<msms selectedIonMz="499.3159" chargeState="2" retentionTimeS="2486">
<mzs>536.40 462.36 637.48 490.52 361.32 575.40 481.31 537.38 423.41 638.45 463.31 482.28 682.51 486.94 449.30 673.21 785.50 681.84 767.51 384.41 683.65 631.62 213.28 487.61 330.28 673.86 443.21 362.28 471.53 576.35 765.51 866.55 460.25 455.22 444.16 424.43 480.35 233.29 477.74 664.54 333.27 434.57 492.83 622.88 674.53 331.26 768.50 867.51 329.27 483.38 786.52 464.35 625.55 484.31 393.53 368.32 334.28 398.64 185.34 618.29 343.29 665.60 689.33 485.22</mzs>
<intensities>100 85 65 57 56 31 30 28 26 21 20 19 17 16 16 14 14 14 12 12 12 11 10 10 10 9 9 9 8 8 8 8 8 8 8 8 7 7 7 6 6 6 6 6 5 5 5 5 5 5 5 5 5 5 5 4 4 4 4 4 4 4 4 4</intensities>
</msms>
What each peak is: 185.34 -> a2, 213.28 -> b2, 233.29 -> y2, 343.29 -> y3-H2O, 361.32 -> y3, 362.28 -> y3 iso1, 423.41 -> b4, 424.43 -> b4 iso1, 462.36 -> y4, 463.31 -> y4 iso1, 490.52 -> parent-H2O++, 536.40 -> b5, 537.38 -> b5 iso1, 575.40 -> y5, 576.35 -> y5 iso1, 637.48 -> b6, 638.45 -> b6 iso1, 765.51 -> b7, 767.51 -> y7-H2O, 785.50 -> y7, 786.52 -> y7 iso1
Match: LVPILTQTL
Estimated confidence: almost certain, 99%
Chemical formula: C47H84N10O13 | Calculated monoisotopic mass: 996.6219 Da | Precursor mass error: -4.7 ppm | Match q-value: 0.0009 | Taxon: Homo sapiens | Observed mass: 996.617 Da | Stretches of unproven order: L1-V2, P3-I4, T8-L9

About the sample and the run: Sampled organism(s): Homo sapiens. Enzymatic digestion was performed using chymotrypsin. MS2 spectra: CID, acquired on Orbitrap Fusion Lumos. Fragments were measured at unit resolution, so match them within 0.5 m/z.